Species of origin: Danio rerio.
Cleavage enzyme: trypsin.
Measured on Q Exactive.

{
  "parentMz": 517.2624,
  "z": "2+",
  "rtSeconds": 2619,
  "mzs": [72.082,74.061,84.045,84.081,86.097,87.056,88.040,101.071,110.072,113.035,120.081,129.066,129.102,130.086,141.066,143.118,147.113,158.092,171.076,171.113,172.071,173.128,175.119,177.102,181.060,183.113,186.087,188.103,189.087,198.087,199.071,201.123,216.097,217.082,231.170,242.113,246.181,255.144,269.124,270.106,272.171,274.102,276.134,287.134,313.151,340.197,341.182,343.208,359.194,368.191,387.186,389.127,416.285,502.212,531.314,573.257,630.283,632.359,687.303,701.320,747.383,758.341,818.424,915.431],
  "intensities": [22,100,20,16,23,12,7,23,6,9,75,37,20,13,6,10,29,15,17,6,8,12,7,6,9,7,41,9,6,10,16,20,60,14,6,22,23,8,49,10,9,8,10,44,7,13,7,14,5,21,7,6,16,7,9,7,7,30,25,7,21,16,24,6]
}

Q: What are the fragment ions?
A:
72.082	imm(V)
74.061	a1+
84.081	imm(K-NH3)
86.097	imm(L/I)
87.056	imm(N)
88.040	imm(D)
129.102	y1-H2O+
130.086	y1-NH3+
143.118	internal-GL-CO
147.113	y1+
158.092	internal-NA-CO
171.113	internal-GL
186.087	internal-NA
188.103	a2+
189.087	internal-DT-CO
198.087	b2-H2O+
199.071	b2-NH3+
216.097	b2+
217.082	internal-DT
246.181	y2+
269.124	b3-H2O+
270.106	b3-NH3+
274.102	internal-TDG
287.134	b3+
387.186	internal-TDGL
389.127	internal-DTDG
416.285	y4+
531.314	y5+
632.359	y6+
747.383	y7+
818.424	y8+
915.431	y9-NH3+

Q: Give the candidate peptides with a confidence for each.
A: TNADTDGLVK (prob. 99%)

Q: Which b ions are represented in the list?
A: b2 and b3.

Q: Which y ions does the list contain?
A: y1, y2, y4, y5, y6, y7 and y8.